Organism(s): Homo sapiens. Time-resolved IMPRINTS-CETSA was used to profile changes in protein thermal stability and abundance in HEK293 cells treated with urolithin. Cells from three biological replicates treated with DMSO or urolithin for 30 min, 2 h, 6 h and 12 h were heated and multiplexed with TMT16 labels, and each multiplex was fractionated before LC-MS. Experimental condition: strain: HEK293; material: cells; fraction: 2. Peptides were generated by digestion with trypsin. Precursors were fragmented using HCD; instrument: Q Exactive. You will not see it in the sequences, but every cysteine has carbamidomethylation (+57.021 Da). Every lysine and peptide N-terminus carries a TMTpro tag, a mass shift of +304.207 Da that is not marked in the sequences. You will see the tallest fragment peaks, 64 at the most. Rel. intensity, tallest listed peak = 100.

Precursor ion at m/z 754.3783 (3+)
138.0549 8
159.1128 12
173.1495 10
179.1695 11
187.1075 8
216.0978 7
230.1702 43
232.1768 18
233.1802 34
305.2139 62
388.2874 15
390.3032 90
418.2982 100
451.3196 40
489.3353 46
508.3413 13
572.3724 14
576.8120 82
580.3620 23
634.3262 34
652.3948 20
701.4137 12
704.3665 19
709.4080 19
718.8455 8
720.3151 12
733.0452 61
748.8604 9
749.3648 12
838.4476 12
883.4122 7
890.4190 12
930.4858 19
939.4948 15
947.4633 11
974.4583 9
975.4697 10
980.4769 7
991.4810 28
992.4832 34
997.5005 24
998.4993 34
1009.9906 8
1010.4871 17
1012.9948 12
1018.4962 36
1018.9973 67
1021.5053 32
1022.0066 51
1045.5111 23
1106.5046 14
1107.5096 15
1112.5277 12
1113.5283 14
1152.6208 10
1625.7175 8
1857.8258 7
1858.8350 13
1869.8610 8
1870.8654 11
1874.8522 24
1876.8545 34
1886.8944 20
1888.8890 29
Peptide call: IAM(+15.99)ENDDGRTEEEK
Confidence: 0.99
Modifications: oxidation on M3 | Error: -0.3 ppm | Explained intensity: 45% | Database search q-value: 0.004 | Protein: Ataxin-2-like protein (ATXN2L, Q8WWM7) | Measured neutral mass: 2260.113 Da | Order taken from the database: M3-E4, N5-D6, G8-R9
Fragment matches: 305.2139 is intact tag | 390.3032 is a1 | 418.2982 is b1 | 451.3196 is y1 | 489.3353 is b2 | 572.3724 is b3-CH4SO | 576.8120 is y7++ | 580.3620 is y2 | 634.3262 is y8++ | 701.4137 is b4-CH4SO | 709.4080 is y3 | 733.0452 is precursor-CH4SO+++ | 748.8604 is y10++ | 749.3648 is y10++ isotope | 838.4476 is y4 | 930.4858 is b6-CH4SO | 939.4948 is y5 | 1045.5111 is b7-CH4SO | 1152.6208 is y7